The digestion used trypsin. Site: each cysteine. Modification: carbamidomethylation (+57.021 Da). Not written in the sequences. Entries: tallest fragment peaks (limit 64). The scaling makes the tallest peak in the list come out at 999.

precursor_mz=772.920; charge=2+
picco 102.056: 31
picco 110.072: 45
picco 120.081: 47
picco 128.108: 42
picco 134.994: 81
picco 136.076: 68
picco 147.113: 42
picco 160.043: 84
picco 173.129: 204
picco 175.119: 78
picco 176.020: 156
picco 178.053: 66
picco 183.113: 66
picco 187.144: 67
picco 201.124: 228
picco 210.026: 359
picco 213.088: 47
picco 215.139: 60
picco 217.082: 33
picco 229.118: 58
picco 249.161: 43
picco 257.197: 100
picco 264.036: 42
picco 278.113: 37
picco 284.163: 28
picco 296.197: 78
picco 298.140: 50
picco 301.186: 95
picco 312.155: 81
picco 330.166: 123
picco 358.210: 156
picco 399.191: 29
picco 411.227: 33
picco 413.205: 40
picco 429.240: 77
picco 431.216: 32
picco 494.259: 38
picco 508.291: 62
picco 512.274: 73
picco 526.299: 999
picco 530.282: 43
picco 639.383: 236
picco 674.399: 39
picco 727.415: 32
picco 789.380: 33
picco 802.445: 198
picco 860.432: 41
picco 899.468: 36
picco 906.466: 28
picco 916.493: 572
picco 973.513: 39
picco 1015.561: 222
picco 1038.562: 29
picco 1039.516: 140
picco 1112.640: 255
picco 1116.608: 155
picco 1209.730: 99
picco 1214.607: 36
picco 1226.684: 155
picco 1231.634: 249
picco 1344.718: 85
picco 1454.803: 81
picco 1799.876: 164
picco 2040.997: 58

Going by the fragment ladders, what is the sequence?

The precursor ion at m/z 772.920 carries charge 2+, so its neutral mass is 1543.825 Da.

In the y series, reading runs from the C-terminus and begins at water plus a proton (19.018):
y1 147.113: +128.095 = K
y3 301.186: +154.073 = perhaps G + P (order unknown)
y4 358.210: +57.024 = G
y6 526.299: +168.089 = perhaps A + P (order unknown)
y7 639.383: +113.084 = L/I
y8 802.445: +163.062 = Y
y9 916.493: +114.048 = N
y10 1015.561: +99.068 = V
y12 1231.634: +216.073 = perhaps D + T, or E + S (order unknown)
y13 1344.718: +113.084 = L/I
Subtract the last y ion from the whole peptide (MH+): 200.11 = perhaps L/I + S, or T + V (order unknown)

The b ladder begins at 1.007 (a proton) and is read from the N-terminus:
b2 201.124: +200.117 = perhaps L/I + S, or T + V (order unknown)
b4 429.240: +228.116 = perhaps D + L/I, or E + V (order unknown)
b5 530.282: +101.042 = T
b? 906.466: +376.184 = a gap, not read here
b? 1116.608: +210.142 = perhaps L/I + P (order unknown)

From b 429.240, y 1231.634 and the neutral mass: 115.03 = D
From b 1116.608, y 526.299 and the neutral mass: 97.07 = P
From b 1116.608, y 358.210 and the neutral mass: 71.02 = A

Result: [200.117 Da]LDTVNYLPAG[154.073 Da]K, incomplete where a mass is shown. L stands for leucine or isoleucine, which have the same mass.

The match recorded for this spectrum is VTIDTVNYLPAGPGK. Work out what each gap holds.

VT accounts for the 200.117 gap (calc. 200.116).
PG accounts for the 154.073 gap (calc. 154.074).
The peptide's calculated mass is 1543.825 Da.

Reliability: 0.99
Fragment ions:
- 526.299: y6
- 916.493: y9
- 1231.634: y12
- 639.383: y7
- 201.124: b2
- 1015.561: y10
- 173.129: a2
- 802.445: y8
- 358.210: y4
- 1116.608: b10
- 330.166: int(TID)
- 301.186: y3
- 1344.718: y13
- 312.155: int(TID-H2O)
- 296.197: b3-H2O
- 429.240: b4
- 512.274: b5-H2O
- 136.076: imm Y
- 187.144: int(TI-CO)
- 183.113: b2-H2O
- 215.139: int(TI)
- 229.118: int(ID)
- 530.282: b5
- 147.113: y1
- 278.113: int(NY)
- 1214.607: y12-NH3
- 899.468: y9-NH3
- 411.227: b4-H2O
- 217.082: int(DT)
- 431.216: int(TIDT)
- 906.466: b8
- 284.163: y3-NH3